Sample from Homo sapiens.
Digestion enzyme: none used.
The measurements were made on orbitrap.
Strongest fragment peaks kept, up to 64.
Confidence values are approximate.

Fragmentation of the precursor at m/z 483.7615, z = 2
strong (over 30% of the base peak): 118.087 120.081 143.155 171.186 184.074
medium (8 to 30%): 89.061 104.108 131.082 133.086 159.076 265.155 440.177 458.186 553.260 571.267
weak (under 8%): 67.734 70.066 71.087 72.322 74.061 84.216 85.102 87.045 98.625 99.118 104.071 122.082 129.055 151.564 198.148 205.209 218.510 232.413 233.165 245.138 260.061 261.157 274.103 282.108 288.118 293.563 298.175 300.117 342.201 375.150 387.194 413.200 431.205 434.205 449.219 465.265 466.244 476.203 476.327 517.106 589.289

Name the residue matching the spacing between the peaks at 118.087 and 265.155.
That is a gap of 147.068, so it matches phenylalanine (F) (residue mass 147.068).

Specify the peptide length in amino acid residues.
Number of residues: 9.

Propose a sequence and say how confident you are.
* SADTTILFV [confident, 99%]

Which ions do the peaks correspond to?
120.081 = imm(F), 118.087 = y1, 265.155 = y2, 458.186 = b5-18, 131.082 = a2, 571.267 = b6-18, 159.076 = b2, 375.150 = b4, 476.203 = b5, 589.289 = b6, 74.061 = imm(T), 274.103 = b3, 288.118 = int(ADT)

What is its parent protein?
Translocon-associated protein subunit alpha (SSR1, P43307), residues 82 to 90.